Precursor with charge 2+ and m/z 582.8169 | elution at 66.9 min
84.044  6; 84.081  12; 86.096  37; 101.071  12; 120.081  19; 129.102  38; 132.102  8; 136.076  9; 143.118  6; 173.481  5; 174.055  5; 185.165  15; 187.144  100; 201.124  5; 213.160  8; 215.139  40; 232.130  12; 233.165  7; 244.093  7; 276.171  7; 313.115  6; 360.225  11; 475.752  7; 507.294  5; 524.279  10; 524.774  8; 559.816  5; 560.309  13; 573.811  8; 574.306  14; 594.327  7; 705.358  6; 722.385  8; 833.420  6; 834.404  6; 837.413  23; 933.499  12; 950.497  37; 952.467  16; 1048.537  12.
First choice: TLLDQSFKNV
Match confidence: near certain
Modified residues: none; Elemental formula: C52H85N13O17; Calculated mass: 1163.6186 Da; Precursor error: +0.5 ppm; Bond coverage: 8 of 9; Protein: TIMELESS-interacting protein (TIPIN, Q9BVW5); Residues: 277-286; Taxon: Homo sapiens; Neutral mass: 1163.619 Da
Peak identities:
  232.130 y2+
  360.225 y3+
  507.294 y4+
  594.327 y5+
  722.385 y6+
  837.413 y7+
  950.497 y8+
  475.752 y8++
  215.139 b2+
  933.499 b8+
  524.279 b9++
  705.358 y6-NH3+
  187.144 a2+
  573.811 p-H2O++
  574.306 p-NH3++
  244.093 int DQ
  276.171 int FK
  84.044 Imm-Q-NH3
  84.081 Imm-K-NH3
  86.096 Imm-L/I
  101.071 Imm-Q
  120.081 Imm-F

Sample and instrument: Material from Homo sapiens was analysed. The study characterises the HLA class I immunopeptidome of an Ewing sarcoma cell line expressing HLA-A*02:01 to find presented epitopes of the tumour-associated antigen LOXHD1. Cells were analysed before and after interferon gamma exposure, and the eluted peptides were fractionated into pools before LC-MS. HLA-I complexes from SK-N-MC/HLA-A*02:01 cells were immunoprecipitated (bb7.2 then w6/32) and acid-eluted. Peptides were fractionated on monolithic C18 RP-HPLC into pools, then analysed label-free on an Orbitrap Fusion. The sample: run type: fraction series; strain: SK-N-MC expressing HLA-A*02:01; material: cells; health: Ewing sarcoma; treatment: interferon gamma; dose: 100 IU/mL; time: 24 h; extract: HLA class I peptides (bb7.2 immunoprecipitation); fraction: 1. Protease digestion: not performed. MS instrument: Orbitrap Fusion | fragmentation: HCD.